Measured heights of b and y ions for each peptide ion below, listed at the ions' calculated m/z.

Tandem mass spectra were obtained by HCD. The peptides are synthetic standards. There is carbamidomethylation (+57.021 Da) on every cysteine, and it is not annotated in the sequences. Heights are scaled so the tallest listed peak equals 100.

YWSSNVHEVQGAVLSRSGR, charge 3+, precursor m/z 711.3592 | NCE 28
175.119 1 y1
350.150 21 b2
437.182 3 b3
451.762 1 y9^2
515.791 2 y10^2
565.325 6 y11^2
629.847 9 y12^2
638.257 1 b5
698.376 35 y13^2
737.325 3 b6
747.910 9 y14^2
804.932 9 y15^2
848.448 18 y16^2
891.964 100 y17^2
985.004 7 y18^2
1003.427 1 b8

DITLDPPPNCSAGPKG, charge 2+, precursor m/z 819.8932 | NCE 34
204.134 6 y2
229.118 35 b2
301.187 6 y3
330.166 81 b3
429.246 5 y5
444.206 11 y9^2
492.732 55 y10^2
516.278 5 y6
541.258 56 y11^2
676.308 5 y7
790.351 6 y8
887.404 30 y9
984.457 46 y10
1081.510 100 y11
1196.536 9 y12

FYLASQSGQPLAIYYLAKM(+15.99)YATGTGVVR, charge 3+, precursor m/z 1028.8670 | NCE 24
175.119 18 y1
311.139 100 b2
424.223 83 b3
495.260 46 b4
582.292 15 b5
710.351 27 b6
797.383 10 b7
923.495 11 y9
982.463 19 b9
1052.069 67 y19^2
1070.530 14 y10
1144.609 46 y21^2
1188.125 60 y22^2
1252.154 39 y23^2
1295.670 38 y24^2
1331.189 29 y25^2

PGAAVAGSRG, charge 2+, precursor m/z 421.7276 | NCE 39
155.081 100 b2
226.119 89 b3
232.140 4 y2
297.156 35 b4
319.172 5 y3
376.194 21 y4
396.224 2 b5
447.231 61 y5
546.299 40 y6
617.337 31 y7
688.374 31 y8
745.395 84 y9

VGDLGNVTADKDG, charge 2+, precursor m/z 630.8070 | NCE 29
157.097 19 b2
191.066 7 y2
272.124 100 b3
319.161 24 y3
385.208 13 b4
434.188 25 y4
442.230 9 b5
495.249 5 y10^2
505.225 31 y5
552.762 2 y11^2
556.273 12 b6
581.273 3 y12^2
593.291 11 b12^2
606.273 79 y6
655.341 15 b7
705.341 27 y7
756.389 3 b8
819.384 22 y8
827.426 2 b9
876.406 95 y9
942.453 5 b10
989.490 22 y10
1104.517 20 y11
1161.538 46 y12

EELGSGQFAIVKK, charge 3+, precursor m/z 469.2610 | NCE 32
147.113 63 y1
259.092 17 b2
275.208 49 y2
374.276 35 y3
445.777 23 y8^2
487.360 32 y4
489.293 26 y9^2
517.803 100 y10^2
558.397 37 y5
574.345 31 y11^2
705.466 58 y6
977.578 9 y9
1034.599 10 y10

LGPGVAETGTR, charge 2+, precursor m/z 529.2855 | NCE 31
171.113 6 b2
175.119 4 y1
268.166 1 b3
276.167 1 y2
325.187 6 b4
333.188 3 y3
424.255 6 b5
434.236 7 y4
444.233 100 y9^2
472.743 18 y10^2
563.278 11 y5
634.315 40 y6
733.384 8 y7
790.405 14 y8
887.458 5 y9
944.480 5 y10

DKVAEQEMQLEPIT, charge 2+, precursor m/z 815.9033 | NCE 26
120.066 1 y1
233.150 6 y2
244.129 3 b2
330.202 100 y3
343.198 3 b3
414.235 4 b4
459.245 7 y4
466.213 1 b8^2
530.242 6 b9^2
543.277 5 b5
572.329 1 y5
586.784 7 b10^2
651.306 6 b11^2
671.336 4 b6
699.832 12 b12^2
756.374 3 b13^2
800.378 5 b7
831.428 1 y7
931.419 7 b8
1059.478 13 b9
1172.562 11 b10
1301.604 48 b11

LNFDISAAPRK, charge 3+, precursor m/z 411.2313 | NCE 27
147.113 2 y1
200.637 7 y3^2
228.134 46 b2
236.156 8 y4^2
271.674 6 y5^2
303.214 3 y2
315.190 31 y6^2
371.732 49 y7^2
375.203 3 b3
400.267 63 y3
429.246 28 y8^2
471.304 47 y4
490.230 12 b4
502.780 58 y9^2
542.341 55 y5
559.801 39 y10^2
603.314 2 b5
629.373 100 y6
690.346 1 b6
742.457 24 y7
761.383 1 b7
857.484 26 y8
929.473 1 b9
1004.552 1 y9

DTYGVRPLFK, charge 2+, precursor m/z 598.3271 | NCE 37
147.113 40 y1
217.082 27 b2
294.181 27 y2
346.672 2 b6^2
380.145 2 b3
395.198 1 b7^2
407.265 2 y3
408.758 3 y7^2
437.167 10 b4
451.740 1 b8^2
490.290 20 y8^2
504.318 19 y4
536.235 2 b5
540.814 6 y9^2
660.419 18 y5
692.336 14 b6
759.488 16 y6
789.389 3 b7
816.509 100 y7
902.473 18 b8
979.572 60 y8
1049.542 9 b9
1080.620 1 y9

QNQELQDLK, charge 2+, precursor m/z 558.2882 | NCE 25
147.113 55 y1
243.109 29 b2
260.197 52 y2
375.224 72 y3
437.237 17 y7^2
503.282 85 y4
616.366 100 y5
745.409 78 y6
873.468 45 y7
987.511 7 y8

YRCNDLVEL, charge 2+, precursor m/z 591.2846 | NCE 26
132.102 11 y1
261.145 13 y2
355.140 5 b5^2
360.213 3 y3
411.682 9 b6^2
461.216 11 b7^2
525.737 9 b8^2
709.272 17 b5
822.356 48 b6
921.425 100 b7
1050.467 25 b8

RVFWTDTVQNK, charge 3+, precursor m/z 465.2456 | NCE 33
147.113 44 y1
195.111 2 y3^2
256.177 30 b2
261.156 55 y2
295.166 7 b4^2
295.169 7 y5^2
389.214 40 y3
403.245 99 b3
488.283 39 y4
589.325 100 b4
589.330 100 y5
624.312 6 b10^2
690.372 12 b5
704.357 42 y6
805.399 46 b6
805.405 46 y7
906.447 6 b7

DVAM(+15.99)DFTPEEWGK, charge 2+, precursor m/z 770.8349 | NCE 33
147.113 8 y1
204.134 28 y2
215.103 46 b2
286.140 34 b3
373.179 4 y6^2
390.214 42 y3
423.703 1 y7^2
433.175 7 b4
519.256 18 y4
548.202 5 b5
628.269 1 y10^2
648.299 5 y5
663.787 1 y11^2
695.271 2 b6
745.352 100 y6
796.318 2 b7
846.399 37 y7
993.468 20 y8
1108.495 34 y9
1255.530 6 y10
1326.567 4 y11